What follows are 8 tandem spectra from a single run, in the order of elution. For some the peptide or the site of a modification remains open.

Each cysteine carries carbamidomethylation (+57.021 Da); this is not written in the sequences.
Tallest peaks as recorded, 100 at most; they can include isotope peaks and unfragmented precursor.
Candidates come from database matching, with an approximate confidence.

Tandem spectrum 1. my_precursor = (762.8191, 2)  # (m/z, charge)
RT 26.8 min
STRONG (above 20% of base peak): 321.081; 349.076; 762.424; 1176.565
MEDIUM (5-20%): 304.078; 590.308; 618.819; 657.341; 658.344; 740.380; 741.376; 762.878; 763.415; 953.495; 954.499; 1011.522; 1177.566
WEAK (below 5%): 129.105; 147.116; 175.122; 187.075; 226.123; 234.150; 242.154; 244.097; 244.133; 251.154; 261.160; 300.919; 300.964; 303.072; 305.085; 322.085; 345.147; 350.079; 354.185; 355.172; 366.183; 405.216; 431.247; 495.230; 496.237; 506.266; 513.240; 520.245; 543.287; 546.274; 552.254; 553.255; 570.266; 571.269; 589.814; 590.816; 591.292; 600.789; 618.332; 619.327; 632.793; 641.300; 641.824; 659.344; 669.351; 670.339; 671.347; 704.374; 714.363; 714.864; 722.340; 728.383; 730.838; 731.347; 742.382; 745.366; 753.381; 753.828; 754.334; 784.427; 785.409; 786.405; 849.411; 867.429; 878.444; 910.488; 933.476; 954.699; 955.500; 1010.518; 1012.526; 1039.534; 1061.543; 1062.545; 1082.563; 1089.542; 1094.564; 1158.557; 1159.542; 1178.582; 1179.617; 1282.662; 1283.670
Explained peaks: none
Rank 1: unknown
Observed mass: 1523.624 Da

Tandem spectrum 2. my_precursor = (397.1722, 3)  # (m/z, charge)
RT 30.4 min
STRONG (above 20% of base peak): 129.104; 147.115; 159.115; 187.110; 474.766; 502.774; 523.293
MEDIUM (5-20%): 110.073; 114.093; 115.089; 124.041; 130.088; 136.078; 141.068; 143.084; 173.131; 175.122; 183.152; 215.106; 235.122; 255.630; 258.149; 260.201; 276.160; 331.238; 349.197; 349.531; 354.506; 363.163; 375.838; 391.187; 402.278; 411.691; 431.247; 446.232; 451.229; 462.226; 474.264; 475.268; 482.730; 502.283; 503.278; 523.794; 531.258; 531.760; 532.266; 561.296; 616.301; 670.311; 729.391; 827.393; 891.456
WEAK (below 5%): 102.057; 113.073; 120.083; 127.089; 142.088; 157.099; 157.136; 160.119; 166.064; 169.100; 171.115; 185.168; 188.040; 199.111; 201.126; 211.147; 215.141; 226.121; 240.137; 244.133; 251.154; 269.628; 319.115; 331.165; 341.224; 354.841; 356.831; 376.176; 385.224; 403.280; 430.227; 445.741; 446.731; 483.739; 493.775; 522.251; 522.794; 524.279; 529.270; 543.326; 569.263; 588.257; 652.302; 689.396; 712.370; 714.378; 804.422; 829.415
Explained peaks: 110.07 [imm. H]; 129.10 [y1-H2O]; 130.09 [y1-NH3]; 136.08 [imm. Y]; 141.07 [b2-CH4SO]; 147.12 [y1]; 331.17 [y5-CH4SO++]; 363.16 [y5++]; 375.84 [precursor-CH4SO+++]; 376.18 [precursor-CH4SO+++ 13C]; 411.69 [y6++]; 588.26 [y4]
Rank 1: GM[+15.9949]YPHYMM[+15.9949]K, probability 45% / GM[+15.9949]YPHYM[+15.9949]MK, probability 45%
Observed mass: 1188.495 Da

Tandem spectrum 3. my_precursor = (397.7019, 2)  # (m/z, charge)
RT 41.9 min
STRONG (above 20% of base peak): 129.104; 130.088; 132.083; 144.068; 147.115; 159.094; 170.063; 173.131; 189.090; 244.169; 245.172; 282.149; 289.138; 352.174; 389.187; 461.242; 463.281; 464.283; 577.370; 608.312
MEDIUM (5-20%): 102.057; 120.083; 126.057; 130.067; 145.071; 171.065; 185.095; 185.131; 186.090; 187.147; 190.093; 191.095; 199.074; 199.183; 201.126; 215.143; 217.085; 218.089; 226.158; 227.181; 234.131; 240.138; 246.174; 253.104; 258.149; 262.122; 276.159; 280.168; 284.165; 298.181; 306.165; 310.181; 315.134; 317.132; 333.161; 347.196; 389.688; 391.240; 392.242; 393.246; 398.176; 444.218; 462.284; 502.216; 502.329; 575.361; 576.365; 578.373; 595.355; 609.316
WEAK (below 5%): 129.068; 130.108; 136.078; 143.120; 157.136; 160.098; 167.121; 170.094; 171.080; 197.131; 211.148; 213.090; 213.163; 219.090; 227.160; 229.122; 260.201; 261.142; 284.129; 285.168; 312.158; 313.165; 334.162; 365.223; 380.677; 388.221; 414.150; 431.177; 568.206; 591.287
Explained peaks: none
Rank 1: no peptide assigned
Observed mass: 793.389 Da

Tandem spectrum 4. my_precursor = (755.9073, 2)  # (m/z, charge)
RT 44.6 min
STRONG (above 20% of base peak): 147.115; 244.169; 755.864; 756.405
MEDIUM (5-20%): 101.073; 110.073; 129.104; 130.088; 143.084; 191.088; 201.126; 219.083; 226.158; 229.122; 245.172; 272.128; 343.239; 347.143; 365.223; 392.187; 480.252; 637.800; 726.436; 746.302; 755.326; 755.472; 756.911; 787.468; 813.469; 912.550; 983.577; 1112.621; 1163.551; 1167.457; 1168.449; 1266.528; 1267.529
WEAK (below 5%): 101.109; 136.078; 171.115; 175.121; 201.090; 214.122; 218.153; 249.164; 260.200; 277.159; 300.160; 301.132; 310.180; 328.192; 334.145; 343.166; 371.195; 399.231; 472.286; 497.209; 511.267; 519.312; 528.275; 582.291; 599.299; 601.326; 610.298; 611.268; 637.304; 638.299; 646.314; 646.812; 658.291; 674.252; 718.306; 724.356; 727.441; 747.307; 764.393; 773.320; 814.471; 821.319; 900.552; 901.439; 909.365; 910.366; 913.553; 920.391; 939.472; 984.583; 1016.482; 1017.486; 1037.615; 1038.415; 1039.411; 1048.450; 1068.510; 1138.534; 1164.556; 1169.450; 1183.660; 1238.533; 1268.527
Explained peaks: 101.11 [imm. K]; 110.07 [imm. H]; 129.10 [y1-H2O]; 130.09 [y1-NH3]; 143.08 [b2]; 147.12 [y1]; 260.20 [y2]; 272.13 [b3]; 343.17 [b4]; 519.31 [y9++]; 611.27 [b6]; 724.36 [b7]; 787.47 [y7]; 900.55 [y8]; 1037.62 [y9]; 1138.53 [b11]
Rank 1: AAEAMHITSPELLK, probability 90%
Theoretical neutral mass: 1509.7861 Da; Observed mass: 1509.800 Da

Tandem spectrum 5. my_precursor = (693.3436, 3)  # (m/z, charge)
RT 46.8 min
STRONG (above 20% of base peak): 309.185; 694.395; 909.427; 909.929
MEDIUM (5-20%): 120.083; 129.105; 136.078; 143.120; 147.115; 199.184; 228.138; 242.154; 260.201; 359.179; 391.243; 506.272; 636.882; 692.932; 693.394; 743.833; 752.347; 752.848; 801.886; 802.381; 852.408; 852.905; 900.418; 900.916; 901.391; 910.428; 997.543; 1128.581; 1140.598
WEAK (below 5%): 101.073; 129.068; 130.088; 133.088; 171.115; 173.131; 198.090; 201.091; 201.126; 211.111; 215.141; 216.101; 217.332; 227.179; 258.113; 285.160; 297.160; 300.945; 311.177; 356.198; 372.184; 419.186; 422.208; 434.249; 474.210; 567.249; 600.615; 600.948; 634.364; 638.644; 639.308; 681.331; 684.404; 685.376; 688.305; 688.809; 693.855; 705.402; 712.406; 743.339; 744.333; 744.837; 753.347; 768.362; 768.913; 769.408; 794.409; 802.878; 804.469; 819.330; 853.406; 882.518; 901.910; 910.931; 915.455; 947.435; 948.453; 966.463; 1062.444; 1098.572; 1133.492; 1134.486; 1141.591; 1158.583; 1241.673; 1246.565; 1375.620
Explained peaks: none
Rank 1: unknown
Observed mass: 2077.009 Da

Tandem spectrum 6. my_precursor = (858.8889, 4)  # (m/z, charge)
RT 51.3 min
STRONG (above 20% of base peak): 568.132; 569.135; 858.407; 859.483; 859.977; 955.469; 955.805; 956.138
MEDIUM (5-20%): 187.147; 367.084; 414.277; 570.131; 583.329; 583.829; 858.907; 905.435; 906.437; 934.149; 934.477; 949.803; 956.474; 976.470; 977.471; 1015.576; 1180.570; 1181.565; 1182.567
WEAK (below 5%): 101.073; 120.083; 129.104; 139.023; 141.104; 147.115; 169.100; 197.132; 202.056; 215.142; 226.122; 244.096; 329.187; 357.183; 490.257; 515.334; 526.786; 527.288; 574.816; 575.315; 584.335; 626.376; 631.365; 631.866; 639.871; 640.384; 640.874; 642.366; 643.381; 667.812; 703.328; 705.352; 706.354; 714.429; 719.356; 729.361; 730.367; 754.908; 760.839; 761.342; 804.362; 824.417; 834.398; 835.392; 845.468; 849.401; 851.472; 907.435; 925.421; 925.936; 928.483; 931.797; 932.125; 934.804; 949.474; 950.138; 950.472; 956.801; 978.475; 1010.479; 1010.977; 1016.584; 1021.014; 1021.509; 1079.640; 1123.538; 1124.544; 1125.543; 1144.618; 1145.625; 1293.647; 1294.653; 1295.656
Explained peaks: none
Rank 1: unidentified
Observed mass: 3431.526 Da

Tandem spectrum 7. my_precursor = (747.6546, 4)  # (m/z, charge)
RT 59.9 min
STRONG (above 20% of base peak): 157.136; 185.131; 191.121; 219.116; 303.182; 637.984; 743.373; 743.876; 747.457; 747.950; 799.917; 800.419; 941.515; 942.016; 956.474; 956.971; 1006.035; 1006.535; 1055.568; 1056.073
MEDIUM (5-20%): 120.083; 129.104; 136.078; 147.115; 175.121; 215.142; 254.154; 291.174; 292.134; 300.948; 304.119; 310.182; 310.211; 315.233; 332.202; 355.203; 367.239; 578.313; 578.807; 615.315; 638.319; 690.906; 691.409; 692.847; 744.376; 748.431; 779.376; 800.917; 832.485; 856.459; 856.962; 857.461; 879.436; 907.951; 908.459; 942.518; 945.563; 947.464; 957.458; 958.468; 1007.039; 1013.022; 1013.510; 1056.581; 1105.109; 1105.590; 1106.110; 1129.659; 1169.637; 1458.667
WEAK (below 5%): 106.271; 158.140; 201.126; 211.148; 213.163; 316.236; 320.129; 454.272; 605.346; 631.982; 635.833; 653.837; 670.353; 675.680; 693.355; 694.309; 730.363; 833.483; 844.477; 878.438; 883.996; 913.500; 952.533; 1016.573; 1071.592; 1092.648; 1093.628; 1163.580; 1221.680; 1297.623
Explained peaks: 120.08 [imm. F]; 136.08 [imm. Y]; 157.14 [a2]; 158.14 [a2 13C]; 175.12 [y1]; 185.13 [b2]; 254.15 [b3-H2O]; 303.18 [y2]; 304.12 [int(STD)]; 355.20 [b4-H2O]; 578.31 [y9++]; 635.83 [y10++]; 692.85 [y11++]; 693.36 [y11++ 13C]; 743.37 [y12++]; 743.88 [y12++ 13C]; 744.38 [y12++ 13C2]; 779.38 [b7]; 799.92 [y13++]; 800.42 [y13++ 13C]; 800.92 [y13++ 13C2]; 856.46 [y14++]; 856.96 [y14++ 13C]; 857.46 [y14++ 13C2]; 878.44 [b8]; 941.52 [y16++]; 942.02 [y16++ 13C]; 942.52 [y16++ 13C2]; 1006.04 [y17++]; 1006.54 [y17++ 13C]; 1007.04 [y17++ 13C2]; 1055.57 [y18++]; 1056.07 [y18++ 13C]; 1056.58 [y18++ 13C2]; 1105.11 [y19++]; 1163.58 [b11]
Rank 1: AISTDYQVVEGLILTNDSFIHRPDQR, probability 90%
Theoretical neutral mass: 2986.5148 Da; Observed mass: 2986.589 Da

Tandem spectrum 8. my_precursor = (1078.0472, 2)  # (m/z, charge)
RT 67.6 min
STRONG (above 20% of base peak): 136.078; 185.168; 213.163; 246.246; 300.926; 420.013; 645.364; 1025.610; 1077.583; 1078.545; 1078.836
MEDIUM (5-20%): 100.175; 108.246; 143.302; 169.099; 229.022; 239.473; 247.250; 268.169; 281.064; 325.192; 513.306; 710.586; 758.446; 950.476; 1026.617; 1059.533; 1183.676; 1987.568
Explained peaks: none
Rank 1: unknown
Observed mass: 2154.080 Da

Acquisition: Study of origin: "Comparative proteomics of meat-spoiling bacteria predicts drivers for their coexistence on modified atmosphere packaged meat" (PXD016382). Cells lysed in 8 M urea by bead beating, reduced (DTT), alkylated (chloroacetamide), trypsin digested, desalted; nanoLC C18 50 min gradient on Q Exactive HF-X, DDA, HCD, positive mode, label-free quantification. Experimental condition: material: bacterial cells; medium: meat simulation medium; time: exponential growth phase. enzyme=trypsin. MS2 spectra: HCD, acquired on Q Exactive HF-X.